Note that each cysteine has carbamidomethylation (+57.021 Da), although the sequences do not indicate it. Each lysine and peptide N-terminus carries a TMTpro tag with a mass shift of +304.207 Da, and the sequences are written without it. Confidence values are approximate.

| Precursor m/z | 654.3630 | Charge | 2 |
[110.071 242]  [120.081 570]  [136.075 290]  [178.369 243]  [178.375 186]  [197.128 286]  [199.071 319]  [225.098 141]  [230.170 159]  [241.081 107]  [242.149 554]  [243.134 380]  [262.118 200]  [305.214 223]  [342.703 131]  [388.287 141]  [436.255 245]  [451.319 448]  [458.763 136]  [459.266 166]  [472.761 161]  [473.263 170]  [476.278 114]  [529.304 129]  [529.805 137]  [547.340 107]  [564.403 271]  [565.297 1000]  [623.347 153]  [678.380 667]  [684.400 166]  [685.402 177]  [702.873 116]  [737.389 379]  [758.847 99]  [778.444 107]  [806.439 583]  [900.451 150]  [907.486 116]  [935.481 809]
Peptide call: MELQEIQL
Est. probability: 45%
Next best: MEIQEIQL 45%
Mass alone cannot separate the I and L versions.
Precursor neutral mass: 1306.711 Da
What each peak is (best match):
[110.071 242](?)  [120.081 570](?)  [136.075 290](?)  [178.369 243](?)  [178.375 186](?)  [197.128 286](?)  [199.071 319](?)  [225.098 141](?)  [230.170 159](?)  [241.081 107](?)  [242.149 554](y2-H2O)  [243.134 380](y2-NH3)  [262.118 200](?)  [305.214 223](tag ion)  [342.703 131](?)  [388.287 141](?)  [436.255 245](b1)  [451.319 448](?)  [458.763 136](?)  [459.266 166](?)  [472.761 161](?)  [473.263 170](?)  [476.278 114](?)  [529.304 129](?)  [529.805 137](?)  [547.340 107](?)  [564.403 271](?)  [565.297 1000](b2)  [623.347 153](?)  [678.380 667](b3)  [684.400 166](?)  [685.402 177](?)  [702.873 116](?)  [737.389 379](?)  [758.847 99](?)  [778.444 107](a4)  [806.439 583](b4)  [900.451 150](?)  [907.486 116](a5)  [935.481 809](b5)

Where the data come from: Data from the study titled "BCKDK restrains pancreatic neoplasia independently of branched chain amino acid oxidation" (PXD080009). Taxonomy: Mus musculus. Conditions of this sample: material: pancreas tissue; extract: phosphopeptide enrichment (Fe-NTA). The proteins underwent trypsin digestion. These are HCD spectra acquired on Orbitrap Fusion Lumos.